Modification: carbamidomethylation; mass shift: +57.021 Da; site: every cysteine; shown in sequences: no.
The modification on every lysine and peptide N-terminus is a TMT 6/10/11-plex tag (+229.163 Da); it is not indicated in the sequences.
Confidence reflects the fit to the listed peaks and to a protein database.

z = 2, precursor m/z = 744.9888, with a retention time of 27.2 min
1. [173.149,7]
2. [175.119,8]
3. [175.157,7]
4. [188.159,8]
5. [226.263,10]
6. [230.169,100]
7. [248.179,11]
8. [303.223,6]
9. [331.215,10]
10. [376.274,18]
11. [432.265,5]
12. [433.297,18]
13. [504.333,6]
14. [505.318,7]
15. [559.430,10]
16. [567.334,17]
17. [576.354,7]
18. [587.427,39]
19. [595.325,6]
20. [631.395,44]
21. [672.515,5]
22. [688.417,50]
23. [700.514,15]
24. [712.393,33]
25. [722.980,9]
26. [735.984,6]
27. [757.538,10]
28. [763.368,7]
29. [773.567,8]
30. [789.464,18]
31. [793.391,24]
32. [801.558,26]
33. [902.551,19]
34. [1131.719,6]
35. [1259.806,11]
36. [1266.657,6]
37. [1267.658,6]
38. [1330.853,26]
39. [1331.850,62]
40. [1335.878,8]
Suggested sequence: KLTPSAGK, very high, 99%
Explained intensity: 48%
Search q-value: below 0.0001
Protein: Proliferation marker protein Ki-67 (MKI67, P46013)
Order not fixed by the main ion series: P4-S5
Assignments: [(376.27, "y1"), (433.30, "y2"), (504.33, "y3"), (688.42, "y5"), (789.46, "y6"), (902.55, "y7"), (587.43, "b1"), (700.51, "b2"), (801.56, "b3"), (559.43, "a1"), (672.52, "a2"), (773.57, "a3"), (735.98, "p-H2O(2+)"), (230.17, "intact tag")]

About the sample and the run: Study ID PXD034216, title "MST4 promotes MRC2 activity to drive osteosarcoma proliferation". This sample is of Homo sapiens origin. Sample details: strain: SaOS-2; material: osteosarcoma cells; tmt mix: MST4 overexpression and empty vector control, three replicates each. Cleaved with trypsin. Tandem mass spectra were obtained on Orbitrap Fusion by means of HCD fragmentation.